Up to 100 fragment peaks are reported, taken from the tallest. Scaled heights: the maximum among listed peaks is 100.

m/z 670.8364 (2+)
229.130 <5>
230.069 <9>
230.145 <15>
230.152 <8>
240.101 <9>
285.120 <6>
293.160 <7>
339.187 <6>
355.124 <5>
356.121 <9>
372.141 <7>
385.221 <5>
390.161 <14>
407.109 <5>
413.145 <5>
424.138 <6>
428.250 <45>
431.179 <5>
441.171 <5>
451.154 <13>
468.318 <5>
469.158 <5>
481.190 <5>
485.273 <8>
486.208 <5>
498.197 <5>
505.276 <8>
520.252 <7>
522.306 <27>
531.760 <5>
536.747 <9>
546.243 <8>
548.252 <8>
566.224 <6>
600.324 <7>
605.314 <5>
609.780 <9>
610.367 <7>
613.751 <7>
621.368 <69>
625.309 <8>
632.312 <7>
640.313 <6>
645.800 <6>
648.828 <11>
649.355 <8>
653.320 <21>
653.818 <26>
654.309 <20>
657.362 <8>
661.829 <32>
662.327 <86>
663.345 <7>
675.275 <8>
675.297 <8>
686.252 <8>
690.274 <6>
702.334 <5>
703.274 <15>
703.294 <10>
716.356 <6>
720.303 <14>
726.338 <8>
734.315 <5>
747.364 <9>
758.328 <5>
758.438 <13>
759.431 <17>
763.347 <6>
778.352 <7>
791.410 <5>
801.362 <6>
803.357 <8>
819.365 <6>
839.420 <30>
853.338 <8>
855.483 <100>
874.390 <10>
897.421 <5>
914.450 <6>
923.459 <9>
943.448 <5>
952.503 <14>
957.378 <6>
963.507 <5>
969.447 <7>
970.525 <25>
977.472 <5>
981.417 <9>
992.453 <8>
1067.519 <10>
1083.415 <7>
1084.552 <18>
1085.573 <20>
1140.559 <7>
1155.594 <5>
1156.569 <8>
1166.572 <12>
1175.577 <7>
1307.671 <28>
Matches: {"[+57.0215]-QADNPHVALYR": 0.85}
Chemical formula: C58H89N19O18 | Calculated mass: 1339.6633 Da | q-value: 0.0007 | Protein: Hypoxia up-regulated protein 1 (Hyou1, Q9JKR6) | Taxon: Mus musculus | Stretches of unproven order: A8-Y10
Fragment matches: 229.130 a2, 240.101 b2-NH3, 355.124 b3-NH3, 428.250 y7²⁺, 485.273 y8²⁺, 505.276 y4-NH3, 522.306 y4, 566.224 b5-NH3, 621.368 y5, 661.829 p-H2O²⁺, 662.327 p-NH3²⁺, 703.274 b6-NH3, 720.303 b6, 758.438 y6, 801.362 b7-H2O, 819.365 b7, 855.483 y7, 952.503 y8-NH3, 1067.519 y9-NH3, 1084.552 y9, 1155.594 y10, 1166.572 b10

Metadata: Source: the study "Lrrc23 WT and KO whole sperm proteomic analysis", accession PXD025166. Taxon: Mus musculus. Sperm lysed in 6 M urea, methanol-chloroform precipitation, Rapigest, DTT reduction, iodoacetamide alkylation, in-solution trypsin digestion, C18 tip cleanup; nanoLC C18 18-min gradient on timsTOF Pro, positive mode. Recorded for this sample: material: sperm; genotype: wild type; extract: urea lysate, trypsin digest. The protease used was trypsin. Spectra from timsTOF Pro.